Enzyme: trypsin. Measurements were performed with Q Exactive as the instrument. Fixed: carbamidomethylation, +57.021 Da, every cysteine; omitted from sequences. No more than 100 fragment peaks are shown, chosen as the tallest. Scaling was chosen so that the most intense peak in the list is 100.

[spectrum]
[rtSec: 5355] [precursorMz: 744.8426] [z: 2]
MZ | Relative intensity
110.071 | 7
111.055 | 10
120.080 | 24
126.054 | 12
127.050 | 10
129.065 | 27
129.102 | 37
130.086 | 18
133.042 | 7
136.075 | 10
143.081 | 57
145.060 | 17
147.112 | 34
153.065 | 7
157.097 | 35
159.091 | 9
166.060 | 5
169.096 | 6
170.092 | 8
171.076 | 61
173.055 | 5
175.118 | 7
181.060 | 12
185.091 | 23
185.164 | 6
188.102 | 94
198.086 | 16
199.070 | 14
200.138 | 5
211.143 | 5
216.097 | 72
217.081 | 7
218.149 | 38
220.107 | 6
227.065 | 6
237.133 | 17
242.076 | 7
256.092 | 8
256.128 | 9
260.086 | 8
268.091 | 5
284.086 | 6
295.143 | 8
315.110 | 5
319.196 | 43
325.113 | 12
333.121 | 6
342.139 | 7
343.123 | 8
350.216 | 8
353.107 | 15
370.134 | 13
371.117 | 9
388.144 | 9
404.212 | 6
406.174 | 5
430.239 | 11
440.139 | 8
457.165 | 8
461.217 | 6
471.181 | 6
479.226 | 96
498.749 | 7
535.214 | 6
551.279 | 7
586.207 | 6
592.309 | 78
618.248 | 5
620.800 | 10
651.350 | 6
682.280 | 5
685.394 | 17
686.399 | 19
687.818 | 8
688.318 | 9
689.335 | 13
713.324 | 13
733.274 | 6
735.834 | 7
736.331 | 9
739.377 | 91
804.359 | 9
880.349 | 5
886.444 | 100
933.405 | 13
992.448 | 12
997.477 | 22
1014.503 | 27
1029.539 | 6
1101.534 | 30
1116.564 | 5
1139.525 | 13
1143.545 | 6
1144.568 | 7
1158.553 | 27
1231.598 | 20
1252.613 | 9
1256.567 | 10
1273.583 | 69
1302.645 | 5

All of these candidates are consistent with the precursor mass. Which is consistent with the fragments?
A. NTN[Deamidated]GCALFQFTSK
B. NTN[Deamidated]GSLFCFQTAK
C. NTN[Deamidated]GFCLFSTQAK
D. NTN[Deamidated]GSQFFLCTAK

Answer: D (NTN[Deamidated]GSQFFLCTAK). Matches (b and y ions) = 8 for A, 11 for B, 10 for C and 14 for D.

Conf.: 99%
Peak identities:
- y1, 147.112
- y2, 218.149
- y3, 319.196
- y4, 479.226
- y5, 592.309
- y6, 739.377
- y7, 886.444
- y8, 1014.503
- y9, 1101.534
- y10, 1158.553
- y11, 1273.583
- y12(2+), 687.818
- b2, 216.097
- b4, 388.144
- y1-H2O, 129.102
- y1-NH3, 130.086
- y2-H2O, 200.138
- y4-H2O, 461.217
- y8-NH3, 997.477
- y8-H2O(2+), 498.749
- y11-NH3, 1256.567
- b2-H2O, 198.086
- b2-NH3, 199.070
- b4-H2O, 370.134
- b4-NH3, 371.117
- b5-H2O, 457.165
- b6-NH3, 586.207
- b7-NH3, 733.274
- b8-NH3, 880.349
- b9-H2O, 992.448
- a2, 188.102
- parent-H2O(2+), 735.834
- parent-NH3(2+), 736.331
- internal-GS-H2O, 127.050
- internal-GS, 145.060
- internal-N[Deamidated]G, 173.055
- internal-TN[Deamidated], 217.081
- internal-N[Deamidated]GS-H2O, 242.076
- internal-N[Deamidated]GS, 260.086
- internal-FF, 295.143
- internal-CTA-H2O, 315.110
- internal-CTA, 333.121
- imm(F), 120.080
- imm(C(cam)), 133.042
- y12(2+) iso1, 688.318